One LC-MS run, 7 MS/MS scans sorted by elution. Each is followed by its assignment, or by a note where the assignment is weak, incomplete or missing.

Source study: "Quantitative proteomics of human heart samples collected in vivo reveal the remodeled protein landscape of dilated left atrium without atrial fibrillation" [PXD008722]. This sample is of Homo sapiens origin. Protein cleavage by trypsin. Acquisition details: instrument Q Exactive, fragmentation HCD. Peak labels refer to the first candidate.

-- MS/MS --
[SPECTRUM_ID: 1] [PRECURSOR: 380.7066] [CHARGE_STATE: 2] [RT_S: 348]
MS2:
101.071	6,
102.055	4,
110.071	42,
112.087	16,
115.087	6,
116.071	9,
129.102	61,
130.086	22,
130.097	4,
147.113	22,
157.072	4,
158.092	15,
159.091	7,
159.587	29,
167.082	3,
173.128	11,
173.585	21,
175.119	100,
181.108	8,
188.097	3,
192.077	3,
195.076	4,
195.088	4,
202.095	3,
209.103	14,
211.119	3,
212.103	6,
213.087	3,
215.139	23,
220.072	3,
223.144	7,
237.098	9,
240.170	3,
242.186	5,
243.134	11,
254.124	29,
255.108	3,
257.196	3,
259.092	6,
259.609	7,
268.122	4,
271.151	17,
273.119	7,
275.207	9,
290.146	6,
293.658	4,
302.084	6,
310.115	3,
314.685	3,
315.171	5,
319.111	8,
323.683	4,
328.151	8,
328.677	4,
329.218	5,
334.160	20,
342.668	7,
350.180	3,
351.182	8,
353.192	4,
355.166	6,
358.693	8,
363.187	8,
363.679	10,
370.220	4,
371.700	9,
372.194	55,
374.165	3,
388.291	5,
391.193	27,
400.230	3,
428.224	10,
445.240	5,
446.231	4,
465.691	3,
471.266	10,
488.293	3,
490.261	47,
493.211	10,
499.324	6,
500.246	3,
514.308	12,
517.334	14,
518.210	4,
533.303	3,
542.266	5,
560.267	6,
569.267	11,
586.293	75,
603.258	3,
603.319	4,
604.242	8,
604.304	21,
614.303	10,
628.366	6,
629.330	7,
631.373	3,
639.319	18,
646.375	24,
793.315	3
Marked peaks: no ion series assigned
Hits: no reliable match
Neutral mass: 759.399 Da

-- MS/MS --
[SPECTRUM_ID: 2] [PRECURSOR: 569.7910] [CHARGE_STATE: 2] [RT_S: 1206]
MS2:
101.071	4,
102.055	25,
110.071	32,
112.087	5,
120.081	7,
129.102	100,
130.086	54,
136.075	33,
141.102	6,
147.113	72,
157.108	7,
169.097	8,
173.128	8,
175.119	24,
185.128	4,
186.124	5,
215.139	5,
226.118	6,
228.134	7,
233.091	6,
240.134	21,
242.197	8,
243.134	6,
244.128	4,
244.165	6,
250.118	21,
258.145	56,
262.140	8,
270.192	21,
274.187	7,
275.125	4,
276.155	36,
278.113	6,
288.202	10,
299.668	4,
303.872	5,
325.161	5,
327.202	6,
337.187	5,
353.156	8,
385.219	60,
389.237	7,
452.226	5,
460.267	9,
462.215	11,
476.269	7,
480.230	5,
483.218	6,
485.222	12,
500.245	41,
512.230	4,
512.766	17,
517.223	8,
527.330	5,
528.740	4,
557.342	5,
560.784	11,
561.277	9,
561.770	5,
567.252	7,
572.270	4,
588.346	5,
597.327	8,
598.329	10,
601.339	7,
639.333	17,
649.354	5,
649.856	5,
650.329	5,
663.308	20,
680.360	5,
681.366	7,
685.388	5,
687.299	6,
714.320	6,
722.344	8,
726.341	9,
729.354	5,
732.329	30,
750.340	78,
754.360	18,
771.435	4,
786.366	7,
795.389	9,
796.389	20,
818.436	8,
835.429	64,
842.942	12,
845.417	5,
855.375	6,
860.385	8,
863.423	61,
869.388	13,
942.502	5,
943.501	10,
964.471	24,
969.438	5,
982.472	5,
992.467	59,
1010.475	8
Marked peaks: y1 at 147.113; y2 at 276.155; y4 at 500.245; y7 at 845.417; y8 at 982.472; b5 at 639.333; b7 at 863.423; b8 at 992.467; y1-H2O at 129.102; y1-NH3 at 130.086; y2-H2O at 258.145; y4-NH3 at 483.218; y8-H2O at 964.471; a7 at 835.429; precursor-H2O++ at 560.784; precursor-NH3++ at 561.277; Imm-E at 102.055; Imm-H at 110.071; Imm-R-NH3 at 112.087
Hits:
  RHMITHSEK, 0.40
Neutral mass: 1137.567 Da
Probable second peptide in the scan: SGAHVDFYDK (2+), giving y2 at 262.140; b4 at 353.156; b5 at 452.226; b6 at 567.252; y4 at 572.270; y5 at 687.299; b7 at 714.320; y6 at 786.366

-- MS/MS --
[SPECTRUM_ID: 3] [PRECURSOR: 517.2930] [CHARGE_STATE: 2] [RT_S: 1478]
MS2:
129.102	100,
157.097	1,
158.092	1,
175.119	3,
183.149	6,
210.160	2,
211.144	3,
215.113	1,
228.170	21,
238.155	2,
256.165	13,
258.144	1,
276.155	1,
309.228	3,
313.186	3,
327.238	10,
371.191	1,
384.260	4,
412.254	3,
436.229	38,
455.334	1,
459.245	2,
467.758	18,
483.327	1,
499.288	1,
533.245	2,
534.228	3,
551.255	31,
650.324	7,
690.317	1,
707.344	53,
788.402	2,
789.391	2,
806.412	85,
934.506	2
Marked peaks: y1 at 175.119; y7 at 806.412; b2 at 228.170; y1-NH3 at 158.092; y7-H2O at 788.402; y7-NH3 at 789.391; b2-H2O at 210.160; b2-NH3 at 211.144
Hits:
  KVIPGSYNR, 0.25
Neutral mass: 1032.571 Da

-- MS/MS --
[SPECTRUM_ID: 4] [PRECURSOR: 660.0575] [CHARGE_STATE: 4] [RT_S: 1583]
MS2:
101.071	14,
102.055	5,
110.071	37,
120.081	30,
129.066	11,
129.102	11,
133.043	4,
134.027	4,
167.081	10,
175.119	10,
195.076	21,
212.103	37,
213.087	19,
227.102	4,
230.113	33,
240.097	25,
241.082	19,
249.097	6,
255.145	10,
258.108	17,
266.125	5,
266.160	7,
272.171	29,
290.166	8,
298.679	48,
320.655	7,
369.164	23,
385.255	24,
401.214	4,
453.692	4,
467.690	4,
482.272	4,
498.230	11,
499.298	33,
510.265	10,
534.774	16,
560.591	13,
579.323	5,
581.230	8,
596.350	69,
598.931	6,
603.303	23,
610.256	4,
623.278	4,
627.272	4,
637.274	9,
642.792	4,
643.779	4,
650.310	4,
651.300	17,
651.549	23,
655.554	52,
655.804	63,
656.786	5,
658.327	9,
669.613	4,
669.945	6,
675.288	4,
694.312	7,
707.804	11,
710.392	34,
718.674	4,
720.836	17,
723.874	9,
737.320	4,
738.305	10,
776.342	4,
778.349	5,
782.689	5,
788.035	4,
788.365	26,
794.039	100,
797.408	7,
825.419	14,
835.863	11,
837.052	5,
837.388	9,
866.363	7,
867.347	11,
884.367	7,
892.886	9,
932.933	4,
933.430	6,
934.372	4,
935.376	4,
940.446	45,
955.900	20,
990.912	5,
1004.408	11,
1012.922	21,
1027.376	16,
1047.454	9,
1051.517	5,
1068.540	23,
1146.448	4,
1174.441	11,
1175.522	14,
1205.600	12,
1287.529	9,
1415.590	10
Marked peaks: no ion series assigned
Hits: no peptide assigned
Neutral mass: 2636.201 Da

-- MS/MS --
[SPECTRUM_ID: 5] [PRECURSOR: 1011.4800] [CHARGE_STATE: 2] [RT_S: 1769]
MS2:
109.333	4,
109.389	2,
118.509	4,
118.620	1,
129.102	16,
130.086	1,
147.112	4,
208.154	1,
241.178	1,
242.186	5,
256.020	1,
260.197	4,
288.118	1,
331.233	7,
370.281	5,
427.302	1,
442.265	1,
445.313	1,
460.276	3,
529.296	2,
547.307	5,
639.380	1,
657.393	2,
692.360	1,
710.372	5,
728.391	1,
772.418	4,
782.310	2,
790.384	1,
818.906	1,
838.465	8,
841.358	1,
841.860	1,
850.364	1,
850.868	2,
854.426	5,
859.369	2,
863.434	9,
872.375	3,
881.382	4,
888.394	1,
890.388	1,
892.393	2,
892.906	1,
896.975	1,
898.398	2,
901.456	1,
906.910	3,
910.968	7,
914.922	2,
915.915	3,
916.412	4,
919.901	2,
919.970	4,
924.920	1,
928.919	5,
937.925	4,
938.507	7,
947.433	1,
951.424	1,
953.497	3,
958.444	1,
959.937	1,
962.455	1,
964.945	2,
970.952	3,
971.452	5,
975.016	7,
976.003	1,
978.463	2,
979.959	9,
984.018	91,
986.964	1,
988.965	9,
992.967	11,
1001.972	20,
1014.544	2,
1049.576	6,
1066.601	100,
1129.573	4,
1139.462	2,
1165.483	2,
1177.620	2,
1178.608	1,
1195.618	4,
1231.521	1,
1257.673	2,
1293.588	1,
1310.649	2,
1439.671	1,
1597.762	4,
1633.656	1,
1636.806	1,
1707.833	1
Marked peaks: no ion series assigned
Hits: no peptide assigned
Neutral mass: 2020.945 Da

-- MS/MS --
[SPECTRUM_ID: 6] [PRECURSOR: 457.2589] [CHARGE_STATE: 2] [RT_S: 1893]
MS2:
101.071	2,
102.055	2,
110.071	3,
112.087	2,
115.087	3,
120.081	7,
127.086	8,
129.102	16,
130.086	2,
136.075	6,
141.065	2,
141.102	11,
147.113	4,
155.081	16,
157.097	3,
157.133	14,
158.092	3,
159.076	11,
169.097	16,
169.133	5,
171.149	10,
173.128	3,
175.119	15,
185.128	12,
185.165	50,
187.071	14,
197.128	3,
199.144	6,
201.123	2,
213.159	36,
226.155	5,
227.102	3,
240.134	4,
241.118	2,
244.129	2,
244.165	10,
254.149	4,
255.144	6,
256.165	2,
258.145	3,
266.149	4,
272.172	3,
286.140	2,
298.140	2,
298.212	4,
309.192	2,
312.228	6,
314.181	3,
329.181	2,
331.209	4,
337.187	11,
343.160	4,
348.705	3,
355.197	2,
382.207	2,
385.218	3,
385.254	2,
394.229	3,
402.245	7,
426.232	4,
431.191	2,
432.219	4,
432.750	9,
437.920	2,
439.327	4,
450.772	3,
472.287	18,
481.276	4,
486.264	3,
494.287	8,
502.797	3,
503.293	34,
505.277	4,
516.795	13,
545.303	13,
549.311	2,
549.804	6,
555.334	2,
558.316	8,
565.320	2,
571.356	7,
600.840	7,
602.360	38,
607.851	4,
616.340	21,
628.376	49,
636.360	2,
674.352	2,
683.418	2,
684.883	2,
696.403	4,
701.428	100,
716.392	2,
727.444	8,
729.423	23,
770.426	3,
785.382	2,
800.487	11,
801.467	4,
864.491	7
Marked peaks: y1 at 175.119; y4 at 432.219; y5 at 545.303; y6 at 616.340; b2 at 201.123; y1-NH3 at 158.092; a2 at 173.128; Imm-E at 102.055; Imm-R-NH3 at 112.087
Hits:
  ISPALGAER, 0.75
Neutral mass: 912.503 Da

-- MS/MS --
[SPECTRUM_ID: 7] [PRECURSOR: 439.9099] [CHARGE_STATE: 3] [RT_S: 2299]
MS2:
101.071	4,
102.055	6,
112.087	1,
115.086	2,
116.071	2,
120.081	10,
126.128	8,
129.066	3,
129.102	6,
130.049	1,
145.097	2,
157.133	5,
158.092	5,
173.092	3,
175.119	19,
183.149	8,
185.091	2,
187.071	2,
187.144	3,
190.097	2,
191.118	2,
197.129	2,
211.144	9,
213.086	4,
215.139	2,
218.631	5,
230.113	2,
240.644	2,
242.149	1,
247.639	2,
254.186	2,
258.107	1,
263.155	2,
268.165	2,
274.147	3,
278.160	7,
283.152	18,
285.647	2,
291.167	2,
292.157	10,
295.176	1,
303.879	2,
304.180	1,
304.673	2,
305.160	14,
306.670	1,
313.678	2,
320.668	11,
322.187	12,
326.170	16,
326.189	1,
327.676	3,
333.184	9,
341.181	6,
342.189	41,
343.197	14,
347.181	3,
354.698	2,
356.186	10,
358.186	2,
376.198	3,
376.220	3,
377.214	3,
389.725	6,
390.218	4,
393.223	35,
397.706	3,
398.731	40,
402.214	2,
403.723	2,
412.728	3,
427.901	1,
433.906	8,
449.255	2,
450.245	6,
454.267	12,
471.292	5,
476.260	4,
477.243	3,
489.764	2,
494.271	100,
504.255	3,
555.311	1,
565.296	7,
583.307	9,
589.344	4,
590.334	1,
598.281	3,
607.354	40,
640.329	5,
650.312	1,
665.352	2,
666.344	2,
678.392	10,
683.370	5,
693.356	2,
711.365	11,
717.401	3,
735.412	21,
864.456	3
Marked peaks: y1 at 175.119; y3 at 393.223; y4 at 494.271; y4++ at 247.639; y5 at 607.354; y5++ at 304.180; y6 at 678.392; b5 at 640.329; b5++ at 320.668; b6 at 711.365; b6++ at 356.186; b7++ at 412.728; y1-NH3 at 158.092; y3-NH3 at 376.198; y4-H2O at 476.260; y4-NH3 at 477.243; y5-H2O at 589.344; y5-NH3 at 590.334; y5-H2O++ at 295.176; b6-H2O at 693.356; b6-H2O++ at 347.181; b7-H2O++ at 403.723; precursor-H2O+++ at 433.906; int. LT-CO at 187.144; int. LT-H2O at 197.129; int. LT at 215.139; Imm-R-NH3 at 112.087; Imm-F at 120.081
Hits:
  (ac)-IPC(cam)RAALTFAR, 0.40
  (ac)-IPC(cam)RAALTAFR, 0.05
These differ by one swap of neighbours.
Neutral mass: 1316.708 Da